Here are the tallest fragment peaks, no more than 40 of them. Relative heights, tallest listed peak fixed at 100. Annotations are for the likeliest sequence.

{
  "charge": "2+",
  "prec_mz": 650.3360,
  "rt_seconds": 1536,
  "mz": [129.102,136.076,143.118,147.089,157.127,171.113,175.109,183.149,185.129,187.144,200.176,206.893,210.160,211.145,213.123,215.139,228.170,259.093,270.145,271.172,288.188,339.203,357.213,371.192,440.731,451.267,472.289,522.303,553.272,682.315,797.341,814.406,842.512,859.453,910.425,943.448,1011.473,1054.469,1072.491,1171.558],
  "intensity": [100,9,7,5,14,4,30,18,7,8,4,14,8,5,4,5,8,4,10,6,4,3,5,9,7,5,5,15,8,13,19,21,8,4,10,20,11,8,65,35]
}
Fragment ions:
* 136.076 = imm(Y)
* 200.176 = a_2
* 210.160 = b_2-H2O
* 211.145 = b_2-NH3
* 228.170 = b_2
* 339.203 = b_3-H2O
* 357.213 = b_3
* 451.267 = y_3
* 522.303 = y_4
* 814.406 = y_6
* 943.448 = y_7
* 1072.491 = y_8
* 1171.558 = y_9
Possible peptides:
  KVEEYEAYIR: 99%
Mods: none
Molecular formula: C59H90N14O19
Error: +5.2 ppm
Bonds covered: 6 of 9
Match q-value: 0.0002
Protein: NDP-sugar synthase (PFDSM3638_04350, A0A5C0XPC4)
Species: Pyrococcus furiosus
Looks chimeric with: SSLTIDEGYASR/2 at m/z 649.81, with y_5 553.272, y_6 682.315, y_7 797.341, y_8 910.425, y_9 1011.473

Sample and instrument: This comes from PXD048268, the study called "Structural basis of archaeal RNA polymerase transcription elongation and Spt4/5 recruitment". Origin (species): Pyrococcus furiosus. Recorded for this sample: strain: HisOnly; material: His-tag affinity eluate from cell lysate; genotype: plasmid expressing 6xHis-tag only; treatment: pulldown bait: His-tag only (control); time: 12 hours growth; medium: half-strength SME with yeast extract, peptone, pyruvate; setting: 95 °C, anaerobic. enzyme=trypsin. Mass spectrometer used: Q Exactive HF.